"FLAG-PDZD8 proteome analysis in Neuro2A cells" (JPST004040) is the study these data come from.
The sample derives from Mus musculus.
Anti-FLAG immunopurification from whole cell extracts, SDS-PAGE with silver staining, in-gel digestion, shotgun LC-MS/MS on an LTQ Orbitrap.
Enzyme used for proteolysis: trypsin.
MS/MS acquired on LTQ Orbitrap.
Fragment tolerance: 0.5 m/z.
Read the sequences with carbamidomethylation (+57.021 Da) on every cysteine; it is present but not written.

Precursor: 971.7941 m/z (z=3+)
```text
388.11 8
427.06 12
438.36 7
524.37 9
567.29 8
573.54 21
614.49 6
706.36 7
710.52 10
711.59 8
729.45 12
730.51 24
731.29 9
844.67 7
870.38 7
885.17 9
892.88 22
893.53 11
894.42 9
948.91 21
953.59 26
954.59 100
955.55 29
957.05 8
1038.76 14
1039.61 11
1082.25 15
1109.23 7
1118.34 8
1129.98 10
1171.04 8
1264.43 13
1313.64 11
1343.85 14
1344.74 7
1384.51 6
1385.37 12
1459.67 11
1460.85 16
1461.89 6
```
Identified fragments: [(573.54, "y5"), (1459.67, "y12"), (730.51, "y12²⁺"), (892.88, "y15²⁺ +PLD"), (957.05, "y16²⁺ +Q"), (1038.76, "y17²⁺ +Y"), (1082.25, "y18²⁺ +S"), (1343.85, "y22²⁺"), (388.11, "b3 +INC"), (1171.04, "b19²⁺"), (1384.51, "b23²⁺")]
Top candidate: INCYEASYQPLDPDKCDRDLSLIK
How sure: probable, 90%
PTMs: only the fixed ones; Calculated monoisotopic mass: 2912.3684 Da; Precursor mass error: -2.7 ppm; Source protein: 6-phosphofructo-2-kinase/fructose-2, 6-biphosphatase 3 splice variant 2 (Pfkfb3, A7UAK5); Position in protein: 191-214; Observed mass: 2912.360 Da; Order not shown by the fragments: I1-N2, Y4-A6, P10-D12, P13-D19, L20-I23